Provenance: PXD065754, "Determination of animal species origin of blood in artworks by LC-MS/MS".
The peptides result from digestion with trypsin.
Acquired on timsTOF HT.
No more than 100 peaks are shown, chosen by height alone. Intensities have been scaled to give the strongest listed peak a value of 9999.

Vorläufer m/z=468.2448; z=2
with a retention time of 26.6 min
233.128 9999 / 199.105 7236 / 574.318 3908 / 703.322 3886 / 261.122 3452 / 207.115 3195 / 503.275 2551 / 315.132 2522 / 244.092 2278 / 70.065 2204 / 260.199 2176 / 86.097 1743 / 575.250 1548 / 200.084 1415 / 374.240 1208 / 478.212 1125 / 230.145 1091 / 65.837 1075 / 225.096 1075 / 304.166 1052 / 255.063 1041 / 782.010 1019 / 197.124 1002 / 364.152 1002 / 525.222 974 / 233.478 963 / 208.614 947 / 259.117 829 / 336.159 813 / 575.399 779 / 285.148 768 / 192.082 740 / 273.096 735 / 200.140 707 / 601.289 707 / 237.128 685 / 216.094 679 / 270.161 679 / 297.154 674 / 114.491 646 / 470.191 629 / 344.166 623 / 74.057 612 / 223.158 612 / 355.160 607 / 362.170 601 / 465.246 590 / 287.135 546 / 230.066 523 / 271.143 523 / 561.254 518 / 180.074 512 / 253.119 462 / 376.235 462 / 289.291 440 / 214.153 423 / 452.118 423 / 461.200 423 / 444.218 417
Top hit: TPYAENLK
Confidence in the match: 95%
Runners-up: nothing close
PTMs: none | Formula: C42H66N10O14 | Monoisotopic mass: 934.4760 Da | Precursor mass error: -1.0 ppm | Matched intensity: 29% | Bond coverage: 5 of 7 | Order not fixed by the main ion series: T1-P2, L7-K8
Assignments: b2 199.105, y5 574.318, y4 503.275, imm(P) 70.065, y2 260.199, imm(L/I) 86.097, y3 374.240, YAE internal 364.152, b3-H2O 344.166, b3 362.170, PYAE internal 461.200